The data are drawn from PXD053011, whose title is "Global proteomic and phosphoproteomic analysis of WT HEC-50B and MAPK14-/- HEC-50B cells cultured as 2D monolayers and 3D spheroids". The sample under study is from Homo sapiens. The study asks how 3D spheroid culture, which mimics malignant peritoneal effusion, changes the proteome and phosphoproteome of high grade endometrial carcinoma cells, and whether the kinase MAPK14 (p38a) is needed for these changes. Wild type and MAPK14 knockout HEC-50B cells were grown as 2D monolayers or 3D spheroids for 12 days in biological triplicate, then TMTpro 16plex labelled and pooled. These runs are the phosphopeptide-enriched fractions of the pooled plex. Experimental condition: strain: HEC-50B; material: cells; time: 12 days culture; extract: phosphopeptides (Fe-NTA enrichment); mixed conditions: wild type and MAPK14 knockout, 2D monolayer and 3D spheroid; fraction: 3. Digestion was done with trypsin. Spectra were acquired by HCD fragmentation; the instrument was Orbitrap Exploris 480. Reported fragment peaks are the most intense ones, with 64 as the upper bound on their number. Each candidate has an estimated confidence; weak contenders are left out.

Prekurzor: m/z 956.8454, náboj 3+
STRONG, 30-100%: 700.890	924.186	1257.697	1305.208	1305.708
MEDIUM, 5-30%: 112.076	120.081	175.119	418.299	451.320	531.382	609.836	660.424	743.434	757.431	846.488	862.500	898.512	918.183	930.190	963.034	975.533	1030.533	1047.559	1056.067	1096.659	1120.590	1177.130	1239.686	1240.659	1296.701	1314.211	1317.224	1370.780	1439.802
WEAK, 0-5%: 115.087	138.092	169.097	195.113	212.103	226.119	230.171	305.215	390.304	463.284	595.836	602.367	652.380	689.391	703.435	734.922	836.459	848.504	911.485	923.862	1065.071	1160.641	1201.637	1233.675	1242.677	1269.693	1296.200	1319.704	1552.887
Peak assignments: y1 +R (175.119); y5 (602.367); y6 +S (689.391); y7 +F (836.459); y9 +PN (1047.559); y10 +L (1160.641); y11 +P (1257.697); y12 +L (1370.780); b1 +[TMTpro]-L (418.299); b2 +L (531.382); b3 +E (660.424); b5 +GE (846.488); b6 +E (975.533); b8(2+) +SR (609.836); b13(2+) (911.485); y9-17 (1030.533); y11-18 (1239.686); y11-17 (1240.659); y13-98 (1439.802); y14-98 (1552.887); y16-98(2+) (898.512); y17-98(2+) (963.034); y19-98(2+) (1056.067); y20-98(2+) (1120.590); y21-98(2+) (1177.130); b8-17 (1201.637); b10-98(2+) (700.890); b11-98(2+) (757.431); b13-98(2+) (862.500); a1 (390.304); p-98(3+) (924.186); int PN (212.103); immonium F (120.081); intact tag (305.215)
Best hit: [TMTpro]-LLEGEESRIS[Phospho]LPLPNFSSLNLR (prob. 99%)
Elemental formula: C118[13C]7H208N31[15N]2O41P
Calculated monoisotopic mass: 2867.5119 Da
Intensity explained: 64%
Backbone bonds with an ion: 14 of 21
Source protein: Vimentin (VIM, P08670)
Location: 403-424
Organism: Homo sapiens
Order not fixed by the main ion series: G4-E5, S7-R8, I9-S10, P14-N15, S18-L21